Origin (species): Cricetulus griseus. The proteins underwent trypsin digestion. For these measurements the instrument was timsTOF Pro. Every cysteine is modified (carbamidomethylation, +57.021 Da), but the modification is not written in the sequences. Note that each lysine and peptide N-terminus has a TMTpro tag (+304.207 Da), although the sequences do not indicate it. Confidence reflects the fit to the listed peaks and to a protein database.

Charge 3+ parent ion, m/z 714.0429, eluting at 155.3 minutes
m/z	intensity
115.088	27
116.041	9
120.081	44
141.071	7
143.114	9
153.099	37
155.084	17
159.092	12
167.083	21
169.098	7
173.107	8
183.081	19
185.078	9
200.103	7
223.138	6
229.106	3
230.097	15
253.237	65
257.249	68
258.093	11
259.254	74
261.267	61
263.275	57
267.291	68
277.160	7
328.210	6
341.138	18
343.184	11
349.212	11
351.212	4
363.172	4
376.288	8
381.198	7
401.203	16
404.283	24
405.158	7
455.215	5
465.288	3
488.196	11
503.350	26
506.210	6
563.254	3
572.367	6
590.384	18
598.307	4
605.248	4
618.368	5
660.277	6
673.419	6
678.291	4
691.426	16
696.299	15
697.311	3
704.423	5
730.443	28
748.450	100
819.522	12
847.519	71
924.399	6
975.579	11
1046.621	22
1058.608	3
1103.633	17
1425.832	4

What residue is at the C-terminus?
A, that is, alanine.

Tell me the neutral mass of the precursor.
M = (m/z − 1.00728) × 3 = 2139.107 Da.

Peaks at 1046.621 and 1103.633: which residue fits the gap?
Difference 57.012, in line with glycine (G) (residue mass 57.021).

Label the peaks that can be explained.
  120.081 F immonium
  376.288 a1
  404.283 b1
  405.158 int PCF
  503.350 b2
  572.367 b3-H2O
  590.384 b3
  673.419 b4-H2O
  678.291 y6-H2O
  691.426 b4
  696.299 y6
  730.443 b5-H2O
  748.450 b5
  819.522 a6
  847.519 b6
  924.399 y8
  975.579 b7
  1046.621 b8
  1103.633 b9

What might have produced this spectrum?
VVSTGVQAGIPMPCFTTA
Est. probability: 99%
Competing matches: none close

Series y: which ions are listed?
y6 and y8.

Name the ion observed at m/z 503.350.
The peak at m/z 503.350 belongs to b2, i.e. the first 2 residues (VV), charge 1+.